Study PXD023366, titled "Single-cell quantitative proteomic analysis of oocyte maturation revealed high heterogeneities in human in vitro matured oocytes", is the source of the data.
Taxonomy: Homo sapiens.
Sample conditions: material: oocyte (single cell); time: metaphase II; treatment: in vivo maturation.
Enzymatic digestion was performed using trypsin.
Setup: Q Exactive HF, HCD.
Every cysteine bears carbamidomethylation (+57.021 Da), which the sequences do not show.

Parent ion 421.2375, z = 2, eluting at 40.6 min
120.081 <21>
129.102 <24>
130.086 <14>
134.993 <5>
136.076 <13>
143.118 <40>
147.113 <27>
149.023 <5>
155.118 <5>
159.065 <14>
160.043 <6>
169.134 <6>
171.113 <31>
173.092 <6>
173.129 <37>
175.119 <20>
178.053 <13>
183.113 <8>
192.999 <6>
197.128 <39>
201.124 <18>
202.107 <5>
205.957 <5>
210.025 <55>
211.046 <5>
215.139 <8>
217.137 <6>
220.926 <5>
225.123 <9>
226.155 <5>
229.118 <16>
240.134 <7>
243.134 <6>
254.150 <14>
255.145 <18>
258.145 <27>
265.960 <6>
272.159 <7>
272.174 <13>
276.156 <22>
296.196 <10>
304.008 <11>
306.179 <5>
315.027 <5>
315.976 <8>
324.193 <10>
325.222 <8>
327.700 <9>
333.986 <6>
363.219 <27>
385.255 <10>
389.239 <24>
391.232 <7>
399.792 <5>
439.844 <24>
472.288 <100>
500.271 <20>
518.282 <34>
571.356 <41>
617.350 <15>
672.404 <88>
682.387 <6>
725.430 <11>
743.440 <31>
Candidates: {"(-17.03)-QLVEIEK": "very strong, 99%"}
Modified residues: cyclisation to pyroglutamate on the N-terminus
Formula: C38H64N8O13
Backbone bonds with an ion: 5 of 6
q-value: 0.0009
Measured neutral mass: 840.460 Da
Order taken from the database: Q1-L2
Fragment matches:
120.081 <21> ?
129.102 <24> y1-H2O
130.086 <14> y1-NH3
134.993 <5> ?
136.076 <13> ?
143.118 <40> ?
147.113 <27> y1
149.023 <5> ?
155.118 <5> ?
159.065 <14> ?
160.043 <6> ?
169.134 <6> ?
171.113 <31> ?
173.092 <6> ?
173.129 <37> ?
175.119 <20> ?
178.053 <13> ?
183.113 <8> ?
192.999 <6> ?
197.128 <39> a2
201.124 <18> ?
202.107 <5> ?
205.957 <5> ?
210.025 <55> ?
211.046 <5> ?
215.139 <8> ?
217.137 <6> ?
220.926 <5> ?
225.123 <9> b2
226.155 <5> ?
229.118 <16> ?
240.134 <7> ?
243.134 <6> ?
254.150 <14> ?
255.145 <18> ?
258.145 <27> y2-H2O
265.960 <6> ?
272.159 <7> ?
272.174 <13> ?
276.156 <22> y2
296.196 <10> a3
304.008 <11> ?
306.179 <5> b3-H2O
315.027 <5> ?
315.976 <8> ?
324.193 <10> b3
325.222 <8> ?
327.700 <9> ?
333.986 <6> ?
363.219 <27> ?
385.255 <10> ?
389.239 <24> y3
391.232 <7> ?
399.792 <5> ?
439.844 <24> ?
472.288 <100> ?
500.271 <20> y4-H2O
518.282 <34> y4
571.356 <41> ?
617.350 <15> y5
672.404 <88> ?
682.387 <6> ?
725.430 <11> ?
743.440 <31> ?